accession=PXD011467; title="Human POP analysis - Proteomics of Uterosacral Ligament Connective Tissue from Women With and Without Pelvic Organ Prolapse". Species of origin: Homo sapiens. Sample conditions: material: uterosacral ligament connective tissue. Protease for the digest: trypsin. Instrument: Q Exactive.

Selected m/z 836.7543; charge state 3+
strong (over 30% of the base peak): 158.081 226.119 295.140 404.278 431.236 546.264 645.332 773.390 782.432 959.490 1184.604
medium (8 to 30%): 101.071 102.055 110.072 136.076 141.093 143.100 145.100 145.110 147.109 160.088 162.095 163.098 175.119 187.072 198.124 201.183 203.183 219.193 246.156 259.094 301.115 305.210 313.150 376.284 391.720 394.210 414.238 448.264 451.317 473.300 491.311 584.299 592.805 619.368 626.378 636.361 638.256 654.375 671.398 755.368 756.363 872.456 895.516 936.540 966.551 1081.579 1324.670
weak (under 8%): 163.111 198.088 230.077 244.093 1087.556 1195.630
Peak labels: y(1) +R 175.12, y(2) +A 246.16, y(4) +GQ 431.24, y(5) +D 546.26, y(6) +V 645.33, y(7) +Q 773.39, y(8) +V 872.46, y(9) +S 959.49, y(10) +Q 1087.56, y(11) +P 1184.60, y(11) 2+ 592.81, b(1) +(itraq8)-V 404.28, b(2) +S 491.31, b(3) +Y 654.38, b(4) +Q 782.43, b(5) +L 895.52, b(6) +A 966.55, b(7) +D 1081.58, b(9) +GG 1195.63, b(10) +E 1324.67, y(7)-NH3 756.36, b(2)-H2O 473.30, b(3)-H2O 636.36, a(1) 376.28, a(3) 626.38, internal AD 187.07, internal PQ-CO 198.12, internal PQ 226.12, internal DGG 230.08, internal ADG 244.09, internal PQS-H2O 295.14, internal DGQ 301.12, internal PQS 313.15, internal SVQV 414.24, Imm-Q 101.07, Imm-E 102.06, Imm-Y 136.08, cleaved tag 305.21
Proposed sequence: (itraq8)-VSYQLADGGEPQSVQVDGQAR
Chance of being right: 99%
Modified residues: an iTRAQ 8-plex tag on the N-terminus
Theoretical neutral mass: 2507.2559 Da
Mass error: -5.9 ppm
Cleavages seen: 18 of 20